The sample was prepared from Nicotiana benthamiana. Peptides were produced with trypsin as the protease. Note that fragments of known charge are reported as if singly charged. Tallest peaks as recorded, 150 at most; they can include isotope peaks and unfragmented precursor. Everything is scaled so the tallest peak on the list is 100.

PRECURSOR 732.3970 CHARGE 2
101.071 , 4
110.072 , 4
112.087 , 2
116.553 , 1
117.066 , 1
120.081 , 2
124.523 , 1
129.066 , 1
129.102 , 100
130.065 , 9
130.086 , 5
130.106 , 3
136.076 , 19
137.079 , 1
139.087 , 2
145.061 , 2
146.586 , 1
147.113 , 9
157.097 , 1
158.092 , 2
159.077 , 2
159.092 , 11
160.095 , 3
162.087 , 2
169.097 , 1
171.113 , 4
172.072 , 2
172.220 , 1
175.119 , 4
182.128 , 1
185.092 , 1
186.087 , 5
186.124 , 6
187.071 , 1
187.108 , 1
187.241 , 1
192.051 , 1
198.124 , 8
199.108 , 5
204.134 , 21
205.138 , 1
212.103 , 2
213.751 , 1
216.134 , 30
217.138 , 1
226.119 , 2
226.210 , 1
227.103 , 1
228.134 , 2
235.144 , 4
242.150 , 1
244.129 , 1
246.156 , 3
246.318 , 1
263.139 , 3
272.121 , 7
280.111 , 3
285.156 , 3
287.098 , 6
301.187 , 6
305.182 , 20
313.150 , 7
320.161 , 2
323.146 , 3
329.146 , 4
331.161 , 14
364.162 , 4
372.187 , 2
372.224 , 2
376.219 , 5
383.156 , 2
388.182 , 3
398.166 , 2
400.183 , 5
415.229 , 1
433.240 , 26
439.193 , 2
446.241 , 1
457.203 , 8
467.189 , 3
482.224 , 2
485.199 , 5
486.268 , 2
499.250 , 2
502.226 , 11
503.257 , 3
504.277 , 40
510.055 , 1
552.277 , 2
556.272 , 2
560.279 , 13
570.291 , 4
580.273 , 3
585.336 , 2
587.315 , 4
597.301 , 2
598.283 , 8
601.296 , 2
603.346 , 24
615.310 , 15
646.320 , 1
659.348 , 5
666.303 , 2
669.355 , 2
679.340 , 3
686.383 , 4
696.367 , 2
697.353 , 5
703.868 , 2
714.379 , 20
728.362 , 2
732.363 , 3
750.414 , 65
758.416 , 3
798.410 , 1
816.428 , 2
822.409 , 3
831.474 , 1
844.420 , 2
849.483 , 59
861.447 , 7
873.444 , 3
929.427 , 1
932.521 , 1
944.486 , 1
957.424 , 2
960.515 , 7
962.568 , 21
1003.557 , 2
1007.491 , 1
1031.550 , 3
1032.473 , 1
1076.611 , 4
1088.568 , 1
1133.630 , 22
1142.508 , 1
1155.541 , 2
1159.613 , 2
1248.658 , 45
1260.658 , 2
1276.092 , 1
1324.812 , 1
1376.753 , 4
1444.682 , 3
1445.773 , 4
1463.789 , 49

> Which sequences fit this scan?
SKDGNLVFVAGATGK (0.99)

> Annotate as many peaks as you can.
101.071 int. AG-CO, 120.081 F immonium, 129.066 int. AG, 129.102 y1-H2O, 130.086 y1-NH3, 130.106 y1-H2O isotope, 147.113 y1, 159.077 int. TG, 171.113 int. VA, 172.072 int. GN, 186.124 y2-H2O, 187.108 y2-NH3, 198.124 b2-H2O, 199.108 b2-NH3, 204.134 y2, 205.138 y2 isotope, 216.134 b2, 217.138 b2 isotope, 228.134 int. NL, 244.129 int. KD, 285.156 int. GNL, 287.098 int. DGN, 305.182 y3, 313.150 b3-H2O, 331.161 b3, 376.219 y4, 388.182 b4, 400.183 int. DGNL, 415.229 y5-H2O, 433.240 y5, 485.199 b5-NH3, 486.268 y6-H2O, 502.226 b5, 504.277 y6, 585.336 y7-H2O, 587.315 a6, 597.301 b6-H2O, 598.283 b6-NH3, 603.346 y7, 615.310 b6, 659.348 b14 2+, 686.383 a7, 696.367 b7-H2O, 697.353 b7-NH3, 714.379 b7, 750.414 y8, 831.474 y9-H2O, 844.420 b8-NH3, 849.483 y9, 861.447 b8, 932.521 a9, 960.515 b9, 962.568 y10, 1003.557 a10, 1031.550 b10, 1076.611 y11, 1088.568 b11, 1133.630 y12, 1159.613 b12, 1248.658 y13, 1260.658 b13, 1376.753 y14, 1463.789 parent